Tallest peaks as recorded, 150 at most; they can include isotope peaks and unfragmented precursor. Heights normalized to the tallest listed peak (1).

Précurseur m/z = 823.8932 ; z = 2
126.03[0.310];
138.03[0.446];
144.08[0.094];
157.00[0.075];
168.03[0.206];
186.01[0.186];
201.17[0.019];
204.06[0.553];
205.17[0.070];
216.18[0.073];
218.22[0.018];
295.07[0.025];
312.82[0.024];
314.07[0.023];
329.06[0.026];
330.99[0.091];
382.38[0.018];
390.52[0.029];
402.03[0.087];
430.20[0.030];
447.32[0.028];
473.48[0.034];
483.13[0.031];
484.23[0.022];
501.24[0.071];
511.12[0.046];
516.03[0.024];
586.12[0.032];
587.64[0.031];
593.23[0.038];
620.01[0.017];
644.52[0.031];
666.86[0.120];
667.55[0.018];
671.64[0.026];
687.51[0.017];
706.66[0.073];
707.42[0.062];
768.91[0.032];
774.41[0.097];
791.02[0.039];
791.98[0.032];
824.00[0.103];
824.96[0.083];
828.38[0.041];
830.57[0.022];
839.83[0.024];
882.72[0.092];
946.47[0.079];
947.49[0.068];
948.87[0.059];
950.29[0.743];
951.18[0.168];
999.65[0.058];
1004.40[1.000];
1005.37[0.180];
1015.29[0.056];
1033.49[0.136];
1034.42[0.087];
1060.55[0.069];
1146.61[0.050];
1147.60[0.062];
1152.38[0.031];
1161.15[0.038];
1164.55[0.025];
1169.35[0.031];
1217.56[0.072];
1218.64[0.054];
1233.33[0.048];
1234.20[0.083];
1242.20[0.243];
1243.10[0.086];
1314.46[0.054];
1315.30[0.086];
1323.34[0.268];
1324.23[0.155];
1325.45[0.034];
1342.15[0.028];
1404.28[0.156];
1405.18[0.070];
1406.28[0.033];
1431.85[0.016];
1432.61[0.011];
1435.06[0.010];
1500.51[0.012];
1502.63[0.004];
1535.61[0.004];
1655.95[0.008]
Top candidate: SQDVAISPQQQQCSK
P(correct): 0.90
Alternatives: nothing close
Formula: C66H111N21O26S | Theoretical neutral mass: 1645.7730 Da | Mass error: -0.7 ppm | Explained intensity: 11% | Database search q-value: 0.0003 | Protein's organism: Mus musculus | Observed mass: 1645.772 Da | Order not shown by the fragments: S1-D3, P8-Q10, Q11-K15
Fragment annotation:
  330.99 b3
  402.03 a4
  430.20 b4
  447.32 y4-H2O
  483.13 b5-H2O
  501.24 b5
  593.23 y5
  946.47 y8
  1033.49 y9
  1034.42 y9+i
  1146.61 y10
  1164.55 b11-H2O
  1217.56 y11
  1218.64 y11+i

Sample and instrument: The sample was prepared from Mus musculus. Conditions of this sample: strain: Swiss; material: brain synaptic membrane fraction; time: postnatal day 15. The proteins were cleaved with trypsin. Precursors were fragmented using HCD; instrument: Orbitrap Fusion. Low-resolution MS/MS; allow 0.5 m/z on fragment masses.